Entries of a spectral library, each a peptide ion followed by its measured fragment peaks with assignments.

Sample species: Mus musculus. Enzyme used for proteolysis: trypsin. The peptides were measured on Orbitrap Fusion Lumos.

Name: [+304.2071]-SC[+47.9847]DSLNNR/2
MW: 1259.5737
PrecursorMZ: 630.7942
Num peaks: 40
112.087 41 immonium R-NH3
158.092 63 y_1-NH3+
175.119 318 y_1+
229.093 31 NN internal
230.170 97
248.193 37
255.108 55
272.135 146 y_2-NH3+
289.161 288 y_2+
305.214 125 cleaved tag
309.117 33
323.225 37
352.125 57
364.251 87 a_1+
369.151 107
374.235 36
386.178 227 y_3-NH3+
392.246 618 b_1+
403.204 630 y_3+
414.172 41
417.277 126
435.288 999
461.267 94
499.261 50 y_4-NH3+
516.288 321 y_4+
543.239 45 b_2+
576.294 311
585.309 54 y_5-H2O+
586.293 104 y_5-NH3+
603.320 579 y_5+
658.266 224 b_3+
700.336 66 y_6-H2O+
701.320 90 y_6-NH3+
718.346 475 y_6+
727.287 93 b_4-H2O+
745.298 63 b_4+
1022.482 33
1087.502 47
1104.527 299
1104.684 61
Conf.: very likely